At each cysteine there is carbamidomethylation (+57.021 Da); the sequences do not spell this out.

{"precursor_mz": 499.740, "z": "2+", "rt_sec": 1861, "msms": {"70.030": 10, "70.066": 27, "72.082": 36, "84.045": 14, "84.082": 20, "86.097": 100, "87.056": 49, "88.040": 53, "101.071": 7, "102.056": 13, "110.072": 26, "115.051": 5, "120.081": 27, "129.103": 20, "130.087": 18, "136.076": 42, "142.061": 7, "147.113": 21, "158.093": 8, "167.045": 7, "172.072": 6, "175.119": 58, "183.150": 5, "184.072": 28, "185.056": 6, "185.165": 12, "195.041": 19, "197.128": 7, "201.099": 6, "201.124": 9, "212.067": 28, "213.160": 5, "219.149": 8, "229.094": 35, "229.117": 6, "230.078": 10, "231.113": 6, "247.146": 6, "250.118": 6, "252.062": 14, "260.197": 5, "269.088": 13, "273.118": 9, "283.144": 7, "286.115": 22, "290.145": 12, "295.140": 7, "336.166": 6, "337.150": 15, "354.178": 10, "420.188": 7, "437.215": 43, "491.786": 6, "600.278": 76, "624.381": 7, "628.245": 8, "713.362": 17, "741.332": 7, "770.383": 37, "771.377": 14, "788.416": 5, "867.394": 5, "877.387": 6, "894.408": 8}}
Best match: NNGLYFDR
Chance of being right: 0.99
Molecular formula: C44H63N13O14
Calculated monoisotopic mass: 997.4617 Da
Explained intensity: 57%
Bonds covered: 6 of 7
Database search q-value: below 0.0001
Neutral mass: 997.465 Da
Residues whose order the peaks leave open: none
Ion assignments: immonium L/I = 86.097, y(4) = 600.278, y(1) = 175.119, immonium D = 88.040, a(1) = 87.056, y(3) = 437.215, immonium Y = 136.076, y(6) = 770.383, b(2) = 229.094, b(2)-NH3 = 212.067, immonium F = 120.081, b(3) = 286.115, y(5) = 713.362, b(3)-NH3 = 269.088, y(2) = 290.145, y(2)-NH3 = 273.118, y(1)-NH3 = 158.093, y(3)-NH3 = 420.188, a(2) = 201.099, NG internal = 172.072, y(7)-NH3 = 867.394

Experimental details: Protease: trypsin. Fragmentation by HCD.